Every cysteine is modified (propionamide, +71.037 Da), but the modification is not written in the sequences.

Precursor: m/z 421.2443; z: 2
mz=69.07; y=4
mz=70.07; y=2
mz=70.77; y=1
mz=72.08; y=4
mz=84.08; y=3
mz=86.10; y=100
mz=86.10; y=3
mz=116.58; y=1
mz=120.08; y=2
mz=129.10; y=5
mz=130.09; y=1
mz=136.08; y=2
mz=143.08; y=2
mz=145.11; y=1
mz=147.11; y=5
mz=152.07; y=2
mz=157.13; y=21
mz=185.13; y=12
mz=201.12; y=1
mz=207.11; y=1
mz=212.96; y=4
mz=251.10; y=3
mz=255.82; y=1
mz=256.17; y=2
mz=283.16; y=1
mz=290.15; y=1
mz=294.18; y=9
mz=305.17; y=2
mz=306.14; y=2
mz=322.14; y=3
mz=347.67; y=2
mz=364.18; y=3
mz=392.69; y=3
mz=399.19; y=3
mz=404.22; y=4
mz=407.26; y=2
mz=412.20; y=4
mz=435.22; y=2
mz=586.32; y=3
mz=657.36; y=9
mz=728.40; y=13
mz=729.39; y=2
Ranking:
- AIYSLFK (90%)
Modifications: none; Chemical formula: C42H64N8O10; Theoretical neutral mass: 840.4745 Da; Precursor mass error: -0.6 ppm; Intensity explained: 70%; Protein match: AIG1-type G domain-containing protein (LOC768255, A0A3Q1MAF9); Residues: 309-315; Species: Bos taurus; Residues whose order the peaks leave open: A1-I2, Y3-S4
Marked peaks: 147.11 [y1+], 294.18 [y2+], 407.26 [y3+], 657.36 [y5+], 185.13 [b2+], 435.22 [b4+], 129.10 [y1-H2O+], 130.09 [y1-NH3+], 157.13 [a2+], 251.10 [internal YS], 84.08 [imm(K-NH3)], 86.10 [imm(L/I)], 120.08 [imm(F)], 136.08 [imm(Y)]

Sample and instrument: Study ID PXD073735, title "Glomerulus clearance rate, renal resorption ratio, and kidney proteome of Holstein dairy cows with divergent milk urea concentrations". Taxonomy: Bos taurus. Recorded for this sample: strain: German Holstein; material: kidney cortex and medulla; medium: total mixed ration, 15% crude protein. Enzyme used for proteolysis: trypsin. Instrument | Q Exactive HF.